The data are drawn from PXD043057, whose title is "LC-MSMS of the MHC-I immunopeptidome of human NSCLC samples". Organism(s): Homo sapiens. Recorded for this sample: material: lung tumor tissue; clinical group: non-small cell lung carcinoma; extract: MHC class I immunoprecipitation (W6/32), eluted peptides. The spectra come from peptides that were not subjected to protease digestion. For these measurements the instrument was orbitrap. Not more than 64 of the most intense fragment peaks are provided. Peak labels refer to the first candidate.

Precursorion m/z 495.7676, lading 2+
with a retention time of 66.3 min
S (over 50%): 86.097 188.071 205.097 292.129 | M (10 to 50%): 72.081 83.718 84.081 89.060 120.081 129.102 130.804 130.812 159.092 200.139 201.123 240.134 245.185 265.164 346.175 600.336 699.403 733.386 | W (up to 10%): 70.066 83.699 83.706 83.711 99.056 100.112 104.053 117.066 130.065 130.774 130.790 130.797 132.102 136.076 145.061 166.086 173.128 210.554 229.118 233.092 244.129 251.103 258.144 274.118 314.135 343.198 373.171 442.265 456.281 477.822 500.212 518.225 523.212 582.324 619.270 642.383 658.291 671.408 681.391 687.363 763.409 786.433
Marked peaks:
205.10 → y1
292.13 → y2
733.39 → y6
145.06 → b2
258.14 → b3
373.17 → b4
600.34 → b6
699.40 → b7
786.43 → b8
274.12 → y2-H2O
240.13 → b3-H2O
582.32 → b6-H2O
681.39 → b7-H2O
117.07 → a2
671.41 → a7
173.13 → internal-SL-CO
201.12 → internal-SL
229.12 → internal-LD
244.13 → internal-DK
343.20 → internal-DKV
442.27 → internal-DKVV
456.28 → internal-LDKV
72.08 → imm. V
84.08 → imm. K-NH3
86.10 → imm. L/I
159.09 → imm. W
Possible peptides:
1. GSLDKVVSW | 0.99
Modifications: none
Precursor error: +2.5 ppm
Protein match: Cytochrome P450 4B1 (CYP4B1, P13584)
Residues: 65-73
Precursor neutral mass: 989.521 Da
Residues whose order the peaks leave open: G1-S2, K5-V6